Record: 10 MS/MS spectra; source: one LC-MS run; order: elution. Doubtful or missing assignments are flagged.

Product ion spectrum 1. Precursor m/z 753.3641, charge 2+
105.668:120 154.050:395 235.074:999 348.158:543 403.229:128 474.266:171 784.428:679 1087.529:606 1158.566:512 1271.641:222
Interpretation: SM(+15.99)LASDTPAAAAAGAGK
Match probability: 0.90
Intensity explained: 88%
Species: Chlamydomonas reinhardtii
Annotation: y5 at 403.229, y6 at 474.266, y10 at 784.428, y13 at 1087.529, y14 at 1158.566, y15 at 1271.641, b2 at 235.074, b3 at 348.158

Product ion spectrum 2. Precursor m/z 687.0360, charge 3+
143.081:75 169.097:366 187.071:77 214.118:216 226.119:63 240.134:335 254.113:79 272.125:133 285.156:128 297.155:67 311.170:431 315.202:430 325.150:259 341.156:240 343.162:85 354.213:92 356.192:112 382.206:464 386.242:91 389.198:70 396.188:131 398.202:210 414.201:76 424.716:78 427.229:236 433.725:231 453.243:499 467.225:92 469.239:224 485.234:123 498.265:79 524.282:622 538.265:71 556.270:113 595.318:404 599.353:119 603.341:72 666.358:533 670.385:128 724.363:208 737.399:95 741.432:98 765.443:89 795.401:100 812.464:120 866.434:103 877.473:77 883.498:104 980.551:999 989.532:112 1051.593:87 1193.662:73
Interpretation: EAAAAAAPAAAAAAPAAAAAAAAPAK
Match probability: 0.99
Intensity explained: 58%
Species: Chlamydomonas reinhardtii
Annotation: y3 at 315.202, y4 at 386.242, y7 at 599.353, y8 at 670.385, y9 at 741.432, y10 at 812.464, y11 at 883.498, y12 at 980.551, y13 at 1051.593, y15 at 1193.662, b3 at 272.125, b4 at 343.162, b5 at 414.201, b6 at 485.234, b7 at 556.270, b9 at 724.363, b10 at 795.401, b11 at 866.434, b3-H2O at 254.113, b4-H2O at 325.150, b5-H2O at 396.188, b6-H2O at 467.225, b7-H2O at 538.265, int. AAA at 214.118, int. AAP at 240.134, int. AAAA at 285.156, int. AAAP at 311.170, int. PAAAA at 382.206, int. PAAAAA at 453.243

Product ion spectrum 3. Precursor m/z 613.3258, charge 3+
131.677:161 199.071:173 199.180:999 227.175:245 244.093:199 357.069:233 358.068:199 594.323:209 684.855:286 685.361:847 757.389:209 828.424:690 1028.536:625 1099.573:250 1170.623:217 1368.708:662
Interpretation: IINEPTAASLAYGFDKK
Match probability: 0.99
Intensity explained: 74%
Annotation: y5 at 594.323, y6 at 757.389, y7 at 828.424, y9 at 1028.536, y10 at 1099.573, y11 at 1170.623, y13 at 1368.708, y13 2+ at 684.855, b2 at 227.175, a2 at 199.180, int. NE at 244.093

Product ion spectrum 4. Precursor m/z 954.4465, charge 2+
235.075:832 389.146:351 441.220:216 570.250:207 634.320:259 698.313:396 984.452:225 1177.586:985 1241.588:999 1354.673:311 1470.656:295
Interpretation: M(+15.99)SATFIGNSTAIQEM(+15.99)FK
Match probability: 0.90
Intensity explained: 90%
Species: Chlamydomonas reinhardtii
Annotation: y3 at 441.220, y4 at 570.250, y5 at 698.313, y11 at 1241.588, y12 at 1354.673, b2 at 235.075, y5-CH4SO at 634.320, y11-CH4SO at 1177.586, b4-H2O at 389.146

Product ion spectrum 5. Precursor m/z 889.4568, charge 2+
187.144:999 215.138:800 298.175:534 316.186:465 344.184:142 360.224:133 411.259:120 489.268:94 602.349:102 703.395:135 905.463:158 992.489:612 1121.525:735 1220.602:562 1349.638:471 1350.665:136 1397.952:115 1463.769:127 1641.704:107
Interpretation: TITLEVESSDTIENVK
Match probability: 0.99
Intensity explained: 93%
Annotation: y3 at 360.224, y4 at 489.268, y5 at 602.349, y6 at 703.395, y8 at 905.463, y9 at 992.489, y10 at 1121.525, y11 at 1220.602, y12 at 1349.638, b2 at 215.138, b3 at 316.186, b3-H2O at 298.175, b4-H2O at 411.259, a2 at 187.144, int. TLE at 344.184

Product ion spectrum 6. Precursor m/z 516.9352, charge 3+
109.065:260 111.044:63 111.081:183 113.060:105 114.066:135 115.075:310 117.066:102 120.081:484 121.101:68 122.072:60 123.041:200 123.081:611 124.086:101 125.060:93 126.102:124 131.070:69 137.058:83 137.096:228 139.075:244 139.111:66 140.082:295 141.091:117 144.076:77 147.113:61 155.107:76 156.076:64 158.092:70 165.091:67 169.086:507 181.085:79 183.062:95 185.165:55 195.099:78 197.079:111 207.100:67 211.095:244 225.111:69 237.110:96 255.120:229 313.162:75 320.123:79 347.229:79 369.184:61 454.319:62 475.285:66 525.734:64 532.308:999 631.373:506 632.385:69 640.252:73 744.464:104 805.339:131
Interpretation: QEDIDGFLVGGASLK
Match probability: 0.90
Intensity explained: 31%
Species: Chlamydomonas reinhardtii
Annotation: y1 at 147.113, y3 at 347.229, y5 at 475.285, y6 at 532.308, y7 at 631.373, y8 at 744.464, b7 at 805.339, b6-H2O at 640.252, int. DGF at 320.123, immonium F at 120.081

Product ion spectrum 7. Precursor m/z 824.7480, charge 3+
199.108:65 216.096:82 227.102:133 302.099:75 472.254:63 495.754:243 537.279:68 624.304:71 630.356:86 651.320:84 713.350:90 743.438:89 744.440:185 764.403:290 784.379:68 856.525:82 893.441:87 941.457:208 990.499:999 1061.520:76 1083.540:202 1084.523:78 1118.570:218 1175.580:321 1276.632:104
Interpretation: AAPDGGTITALDITGGAPELNTNFR
Match probability: 0.90
Intensity explained: 75%
Species: Chlamydomonas reinhardtii
Annotation: y4 at 537.279, y5 at 651.320, y6 at 764.403, y7 at 893.441, y8 at 990.499, y8 2+ at 495.754, y9 at 1061.520, y10 at 1118.570, y11 at 1175.580, y12 at 1276.632, b9 at 784.379, b12 at 1083.540, int. PE-CO at 199.108, int. NT at 216.096, int. PE at 227.102

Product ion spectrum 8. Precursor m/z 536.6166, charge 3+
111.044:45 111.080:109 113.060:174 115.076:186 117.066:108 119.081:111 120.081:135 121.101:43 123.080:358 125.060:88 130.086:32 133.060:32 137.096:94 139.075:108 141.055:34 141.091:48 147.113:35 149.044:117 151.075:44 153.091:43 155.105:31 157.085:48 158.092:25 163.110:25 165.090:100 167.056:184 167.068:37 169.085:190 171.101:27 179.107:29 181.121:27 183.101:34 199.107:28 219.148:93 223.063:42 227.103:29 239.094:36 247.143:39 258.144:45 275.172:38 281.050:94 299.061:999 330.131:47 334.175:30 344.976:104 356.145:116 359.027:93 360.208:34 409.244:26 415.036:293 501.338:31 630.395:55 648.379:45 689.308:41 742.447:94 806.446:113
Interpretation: VFSPEEISAM(+15.99)ILQK
Match probability: 0.90
Intensity explained: 15%
Annotation: y1 at 147.113, y2 at 275.172, y4 at 501.338, y5 at 648.379, y6 2+ at 360.208, y7 at 806.446, b2 at 247.143, b3 at 334.175, b6 at 689.308, y1-NH3 at 130.086, y2-NH3 at 258.144, y7-CH4SO at 742.447, a2 at 219.148, immonium F at 120.081

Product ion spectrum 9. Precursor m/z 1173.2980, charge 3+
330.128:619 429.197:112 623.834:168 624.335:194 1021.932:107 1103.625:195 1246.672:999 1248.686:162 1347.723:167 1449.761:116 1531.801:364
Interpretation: DVDVPVIGGHAGSTILPLLSQTTPPVTFTEAEKK
Match probability: 0.60
Annotation: y11 at 1246.672, y11 2+ at 623.834, y12 at 1347.723, b3 at 330.128, b4 at 429.197, b16 at 1531.801, y11 2+ isotope at 624.335

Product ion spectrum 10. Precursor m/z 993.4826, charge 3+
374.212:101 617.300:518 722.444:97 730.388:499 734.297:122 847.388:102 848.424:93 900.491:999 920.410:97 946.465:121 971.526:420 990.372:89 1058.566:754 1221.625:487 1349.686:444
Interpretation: M(+15.99)DGSVLDIVSAFQSYGAYSAGLINEAQR
Match probability: 0.90
Intensity explained: 92%
Species: Chlamydomonas reinhardtii
Annotation: y3 at 374.212, y5 at 617.300, y6 at 730.388, y8 at 900.491, y9 at 971.526, y10 at 1058.566, y11 at 1221.625, y13 at 1349.686, b7 at 734.297, b8 at 847.388, b9 at 946.465

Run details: The sample comes from Chlamydomonas reinhardtii. Protein digestion was performed with trypsin. The experiment used Orbitrap Fusion as its mass spectrometer.